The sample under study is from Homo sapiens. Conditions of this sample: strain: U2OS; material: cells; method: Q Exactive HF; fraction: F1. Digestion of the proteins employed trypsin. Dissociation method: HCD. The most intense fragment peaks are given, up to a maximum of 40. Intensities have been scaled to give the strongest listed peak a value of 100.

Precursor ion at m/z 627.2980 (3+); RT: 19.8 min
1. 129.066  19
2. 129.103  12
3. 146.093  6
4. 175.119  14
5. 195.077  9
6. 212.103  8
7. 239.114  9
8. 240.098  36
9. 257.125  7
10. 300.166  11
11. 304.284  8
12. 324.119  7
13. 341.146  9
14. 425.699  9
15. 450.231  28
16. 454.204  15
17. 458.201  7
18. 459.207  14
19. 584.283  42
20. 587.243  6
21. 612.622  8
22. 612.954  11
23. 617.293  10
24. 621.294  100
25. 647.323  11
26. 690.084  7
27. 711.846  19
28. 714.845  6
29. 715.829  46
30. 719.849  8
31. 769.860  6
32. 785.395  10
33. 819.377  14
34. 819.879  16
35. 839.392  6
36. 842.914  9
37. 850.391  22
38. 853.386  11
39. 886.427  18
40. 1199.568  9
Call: EGRDESSRIPTSDTSSR 90%
PTMs: none
Molecular formula: C72H122N26O33
Precursor error: +2.9 ppm
Intensity explained: 53%
Protein match: E3 ubiquitin-protein ligase MARCHF7 (MARCHF7, Q9H992)
Protein's organism: Homo sapiens
Annotated peaks:
y_1+ 175.119
y_4+ 450.231
y_8+ 850.391
y_8++ 425.699
y_12++ 647.323
y_13++ 711.846
y_16+++ 584.283
b_4+ 458.201
b_5+ 587.243
b_8++ 459.207
b_13++ 715.829
b_16++ 853.386
precursor-H2O+++ 621.294